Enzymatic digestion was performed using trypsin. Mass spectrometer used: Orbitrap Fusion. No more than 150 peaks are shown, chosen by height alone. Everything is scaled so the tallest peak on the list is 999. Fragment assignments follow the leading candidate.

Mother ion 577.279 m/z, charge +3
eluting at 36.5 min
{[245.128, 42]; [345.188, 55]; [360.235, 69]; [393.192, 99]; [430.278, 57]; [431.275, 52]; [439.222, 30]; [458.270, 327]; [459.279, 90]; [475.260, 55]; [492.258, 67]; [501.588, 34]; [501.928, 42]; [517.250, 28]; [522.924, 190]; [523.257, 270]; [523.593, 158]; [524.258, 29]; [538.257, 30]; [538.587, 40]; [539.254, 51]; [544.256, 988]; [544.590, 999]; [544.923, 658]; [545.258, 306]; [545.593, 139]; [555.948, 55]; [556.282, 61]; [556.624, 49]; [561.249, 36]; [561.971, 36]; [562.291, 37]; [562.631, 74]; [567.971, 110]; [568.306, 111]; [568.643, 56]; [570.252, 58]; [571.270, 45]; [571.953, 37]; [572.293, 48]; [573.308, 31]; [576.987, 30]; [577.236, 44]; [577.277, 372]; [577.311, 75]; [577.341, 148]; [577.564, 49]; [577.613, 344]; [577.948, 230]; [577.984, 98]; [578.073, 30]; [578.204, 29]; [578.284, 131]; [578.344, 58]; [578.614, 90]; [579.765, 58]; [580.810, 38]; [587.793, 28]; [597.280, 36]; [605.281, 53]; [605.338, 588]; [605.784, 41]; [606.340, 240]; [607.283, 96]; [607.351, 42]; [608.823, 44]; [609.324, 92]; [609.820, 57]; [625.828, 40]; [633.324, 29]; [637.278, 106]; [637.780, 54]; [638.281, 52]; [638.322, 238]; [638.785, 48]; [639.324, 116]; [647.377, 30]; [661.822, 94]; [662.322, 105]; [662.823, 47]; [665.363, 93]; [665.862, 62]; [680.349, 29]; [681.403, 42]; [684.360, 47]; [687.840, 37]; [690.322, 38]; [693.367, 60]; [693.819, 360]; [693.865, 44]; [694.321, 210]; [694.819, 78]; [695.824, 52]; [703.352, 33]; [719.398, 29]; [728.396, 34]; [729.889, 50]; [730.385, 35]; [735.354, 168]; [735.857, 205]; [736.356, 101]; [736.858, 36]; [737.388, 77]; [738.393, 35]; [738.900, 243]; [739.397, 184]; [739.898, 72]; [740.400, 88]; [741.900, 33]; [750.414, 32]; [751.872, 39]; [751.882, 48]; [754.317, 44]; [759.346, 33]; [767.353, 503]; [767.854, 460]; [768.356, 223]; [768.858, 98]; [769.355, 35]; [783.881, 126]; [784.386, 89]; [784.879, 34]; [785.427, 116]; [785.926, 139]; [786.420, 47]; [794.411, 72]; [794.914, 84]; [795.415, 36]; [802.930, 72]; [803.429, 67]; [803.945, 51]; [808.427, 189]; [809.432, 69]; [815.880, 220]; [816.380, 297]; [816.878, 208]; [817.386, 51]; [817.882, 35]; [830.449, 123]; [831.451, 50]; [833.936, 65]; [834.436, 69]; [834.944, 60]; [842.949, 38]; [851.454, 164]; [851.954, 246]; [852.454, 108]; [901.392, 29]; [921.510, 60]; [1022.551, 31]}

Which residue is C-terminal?
That is arginine (R).

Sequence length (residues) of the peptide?
14 residues.

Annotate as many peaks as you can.
mz,ion
393.192,y(3)
492.258,y(4)
607.283,y(5)
754.317,y(6)
901.392,y(7)
579.765,y(9)^2+
637.278,y(10)^2+
693.819,y(11)^2+
767.353,y(12)^2+
815.880,y(13)^2+
544.256,y(13)^3+
690.322,y(6)-CH4SO
605.281,y(10)-CH4SO^2+
661.822,y(11)-CH4SO^2+
735.354,y(12)-CH4SO^2+
783.881,y(13)-CH4SO^2+
555.948,parent-CH4SO^3+
571.270,parent-H2O^3+
577.277,parent^3+
544.590,y(13)^3+ iso1
544.923,y(13)^3+ iso2
545.258,y(13)^3+ iso3
556.282,parent-CH4SO^3+ iso1
605.784,y(10)-CH4SO^2+ iso1
637.780,y(10)^2+ iso1
638.281,y(10)^2+ iso2
638.785,y(10)^2+ iso3
662.322,y(11)-CH4SO^2+ iso1
662.823,y(11)-CH4SO^2+ iso2
694.321,y(11)^2+ iso1
694.819,y(11)^2+ iso2
735.857,y(12)-CH4SO^2+ iso1
736.356,y(12)-CH4SO^2+ iso2
736.858,y(12)-CH4SO^2+ iso3
767.854,y(12)^2+ iso1
768.356,y(12)^2+ iso2
768.858,y(12)^2+ iso3
784.386,y(13)-CH4SO^2+ iso1
816.380,y(13)^2+ iso1
816.878,y(13)^2+ iso2
817.386,y(13)^2+ iso3

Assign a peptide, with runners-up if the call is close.
VPFLDKEFM(+15.99)DVAM(+15.99)R (0.99)